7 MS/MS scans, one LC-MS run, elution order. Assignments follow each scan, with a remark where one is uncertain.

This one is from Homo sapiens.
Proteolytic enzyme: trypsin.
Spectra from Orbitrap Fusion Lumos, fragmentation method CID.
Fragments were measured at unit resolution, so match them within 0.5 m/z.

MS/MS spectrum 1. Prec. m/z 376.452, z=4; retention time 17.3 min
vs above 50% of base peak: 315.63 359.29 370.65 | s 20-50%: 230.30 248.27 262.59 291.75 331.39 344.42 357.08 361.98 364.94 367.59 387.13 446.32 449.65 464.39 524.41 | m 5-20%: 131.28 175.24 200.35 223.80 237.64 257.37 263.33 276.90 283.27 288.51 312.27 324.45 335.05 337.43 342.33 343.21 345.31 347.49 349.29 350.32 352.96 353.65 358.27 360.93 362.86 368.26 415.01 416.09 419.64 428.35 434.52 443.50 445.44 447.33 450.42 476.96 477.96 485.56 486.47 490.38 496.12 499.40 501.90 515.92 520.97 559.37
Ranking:
  [+229.1629]-DRGDRDLPSSR 65%
  something else 35%
Annotation: 175.24: y1, 223.80: y4++, 349.29: y3, 428.35: y4-H2O, 446.32: y4, 447.33: y4 13C, 501.90: y9++, 559.37: y5

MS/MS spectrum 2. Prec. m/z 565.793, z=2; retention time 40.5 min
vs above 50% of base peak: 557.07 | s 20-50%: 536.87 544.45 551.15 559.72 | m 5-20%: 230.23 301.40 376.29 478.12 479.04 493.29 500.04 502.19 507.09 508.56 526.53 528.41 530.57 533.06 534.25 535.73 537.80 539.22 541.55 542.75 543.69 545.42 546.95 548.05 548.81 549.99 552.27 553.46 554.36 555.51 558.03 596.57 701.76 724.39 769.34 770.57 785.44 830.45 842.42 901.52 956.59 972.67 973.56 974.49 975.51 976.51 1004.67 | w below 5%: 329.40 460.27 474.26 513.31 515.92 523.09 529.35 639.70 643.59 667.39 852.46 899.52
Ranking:
  [+229.1629]-AYSSFGGGR 95%
Annotation: 301.40: b1, 493.29: y5, 551.15: b3, 552.27: b3 13C, 557.07: parent-H2O++, 667.39: y7, 785.44: b5, 830.45: y8, 842.42: b6, 899.52: b7, 956.59: b8

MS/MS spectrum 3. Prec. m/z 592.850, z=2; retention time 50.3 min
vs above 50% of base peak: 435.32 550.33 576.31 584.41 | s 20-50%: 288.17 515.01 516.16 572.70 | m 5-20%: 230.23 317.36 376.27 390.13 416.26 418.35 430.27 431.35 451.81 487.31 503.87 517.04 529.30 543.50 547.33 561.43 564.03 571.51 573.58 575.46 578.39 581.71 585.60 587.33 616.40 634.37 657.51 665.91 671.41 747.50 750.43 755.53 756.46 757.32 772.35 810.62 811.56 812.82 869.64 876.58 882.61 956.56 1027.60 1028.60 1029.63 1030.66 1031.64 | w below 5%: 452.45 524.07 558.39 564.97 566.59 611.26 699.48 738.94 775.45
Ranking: no peptide assigned

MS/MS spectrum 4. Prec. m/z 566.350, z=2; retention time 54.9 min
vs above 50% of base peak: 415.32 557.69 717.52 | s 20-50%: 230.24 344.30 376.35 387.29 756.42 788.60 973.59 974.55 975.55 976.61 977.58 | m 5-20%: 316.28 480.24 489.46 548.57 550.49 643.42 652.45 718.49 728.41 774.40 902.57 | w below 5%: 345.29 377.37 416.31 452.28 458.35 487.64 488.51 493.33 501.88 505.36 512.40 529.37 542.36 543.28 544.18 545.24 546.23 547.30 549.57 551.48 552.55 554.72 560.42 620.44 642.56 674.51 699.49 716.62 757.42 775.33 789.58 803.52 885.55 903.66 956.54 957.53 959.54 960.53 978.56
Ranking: unknown

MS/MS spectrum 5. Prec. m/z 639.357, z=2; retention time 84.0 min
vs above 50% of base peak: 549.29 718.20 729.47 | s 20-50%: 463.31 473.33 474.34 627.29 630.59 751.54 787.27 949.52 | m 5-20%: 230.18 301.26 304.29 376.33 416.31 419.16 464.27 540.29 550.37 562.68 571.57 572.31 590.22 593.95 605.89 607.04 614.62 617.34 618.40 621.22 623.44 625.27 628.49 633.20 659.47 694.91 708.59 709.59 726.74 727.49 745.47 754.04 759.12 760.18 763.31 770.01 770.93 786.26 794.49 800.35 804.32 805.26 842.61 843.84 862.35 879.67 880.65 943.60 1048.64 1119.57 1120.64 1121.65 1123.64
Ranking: no confident match

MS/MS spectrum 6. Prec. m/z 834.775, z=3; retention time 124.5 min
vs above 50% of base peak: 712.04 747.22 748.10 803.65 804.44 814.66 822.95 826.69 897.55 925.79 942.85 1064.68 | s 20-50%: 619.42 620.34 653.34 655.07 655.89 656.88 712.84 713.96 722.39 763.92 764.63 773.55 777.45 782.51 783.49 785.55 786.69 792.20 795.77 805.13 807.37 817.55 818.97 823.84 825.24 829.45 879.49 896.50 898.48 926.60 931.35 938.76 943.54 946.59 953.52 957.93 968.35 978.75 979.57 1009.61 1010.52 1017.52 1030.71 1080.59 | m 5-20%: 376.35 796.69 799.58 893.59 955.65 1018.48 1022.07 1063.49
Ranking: not identified

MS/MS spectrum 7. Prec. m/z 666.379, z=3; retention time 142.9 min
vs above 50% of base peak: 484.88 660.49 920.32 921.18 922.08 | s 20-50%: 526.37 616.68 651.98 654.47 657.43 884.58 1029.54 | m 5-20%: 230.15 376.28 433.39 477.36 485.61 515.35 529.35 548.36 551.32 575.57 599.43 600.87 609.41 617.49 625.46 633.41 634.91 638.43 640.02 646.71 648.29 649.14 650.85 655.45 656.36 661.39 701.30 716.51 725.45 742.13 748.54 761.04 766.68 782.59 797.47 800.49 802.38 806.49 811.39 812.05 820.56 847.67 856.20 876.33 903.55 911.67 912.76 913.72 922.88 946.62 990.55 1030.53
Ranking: unknown